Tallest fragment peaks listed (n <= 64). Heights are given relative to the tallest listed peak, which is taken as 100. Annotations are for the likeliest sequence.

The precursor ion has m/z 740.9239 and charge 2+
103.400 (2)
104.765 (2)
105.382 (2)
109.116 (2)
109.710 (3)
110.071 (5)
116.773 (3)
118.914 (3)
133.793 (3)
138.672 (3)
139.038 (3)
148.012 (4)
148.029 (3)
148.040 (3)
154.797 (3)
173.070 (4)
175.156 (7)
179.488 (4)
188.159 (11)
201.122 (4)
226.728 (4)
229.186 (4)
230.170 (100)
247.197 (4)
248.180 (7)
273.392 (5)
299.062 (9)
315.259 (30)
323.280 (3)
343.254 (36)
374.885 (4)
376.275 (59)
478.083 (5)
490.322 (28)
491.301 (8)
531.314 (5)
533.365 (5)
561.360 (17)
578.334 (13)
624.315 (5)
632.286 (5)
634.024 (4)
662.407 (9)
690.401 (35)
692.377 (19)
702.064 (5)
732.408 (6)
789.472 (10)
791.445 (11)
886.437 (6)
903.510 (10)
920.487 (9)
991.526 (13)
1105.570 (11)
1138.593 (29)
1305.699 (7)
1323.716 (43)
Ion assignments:
mz,ion
376.275,y1 +K[TMT6plex]
491.301,y2 +D
578.334,y3 +S
692.377,y4 +N
791.445,y5 +V
920.487,y6 +E
991.526,y7 +A
1138.593,y8 +F
343.254,b1 +[TMT6plex]-I
490.322,b2 +F
561.360,b3 +A
690.401,b4 +E
789.472,b5 +V
903.510,b6 +N
1105.570,b8 +SD
315.259,a1
533.365,a3
662.407,a4
732.408,parent-17^2+
230.170,cleaved tag
Rank 1: [TMT6plex]-IFAEVNSDK[TMT6plex] (99%)
PTMs: a TMT 6/10/11-plex tag on the N-terminus and a TMT 6/10/11-plex tag on K9; Chemical formula: C61[13C]8H111N13[15N]2O20; Theoretical neutral mass: 1479.8339 Da; Precursor mass error: -0.4 ppm; Intensity explained: 70%; Order not fixed by the main ion series: none

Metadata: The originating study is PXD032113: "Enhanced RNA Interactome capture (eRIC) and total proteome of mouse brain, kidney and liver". Biological source: Mus musculus. Sample conditions: strain: C57BL/6J; genotype: wild type. Protein digestion was performed with trypsin. MS instrument: Orbitrap Fusion Lumos.